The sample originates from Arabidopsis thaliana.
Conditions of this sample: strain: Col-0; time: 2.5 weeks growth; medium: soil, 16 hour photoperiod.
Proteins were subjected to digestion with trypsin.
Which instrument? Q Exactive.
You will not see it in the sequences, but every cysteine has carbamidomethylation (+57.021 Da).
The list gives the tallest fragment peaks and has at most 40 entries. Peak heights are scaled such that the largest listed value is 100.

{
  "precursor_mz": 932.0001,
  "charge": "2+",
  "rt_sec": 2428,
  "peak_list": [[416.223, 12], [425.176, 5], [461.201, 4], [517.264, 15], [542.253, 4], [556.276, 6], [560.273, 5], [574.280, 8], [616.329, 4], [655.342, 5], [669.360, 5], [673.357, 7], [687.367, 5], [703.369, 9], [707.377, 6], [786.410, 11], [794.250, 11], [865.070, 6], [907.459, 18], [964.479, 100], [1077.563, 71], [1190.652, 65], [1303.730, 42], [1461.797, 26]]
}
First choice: VSGSASALLIGGFSVTGPDK
Match confidence: good
Competing matches: none found
Modified residues: none
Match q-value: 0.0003
Residues the ladder does not order: V1-A5, S6-A7, G12-F13, G17-K20
Assigned peaks: 964.48: y10, 1077.56: y11, 1190.65: y12, 1303.73: y13, 1461.80: y15, 907.46: y9, 517.26: y5, 416.22: y4, 703.37: y7, 673.36: b8, 560.27: b7, 655.34: b8-H2O, 542.25: b7-H2O, 616.33: y6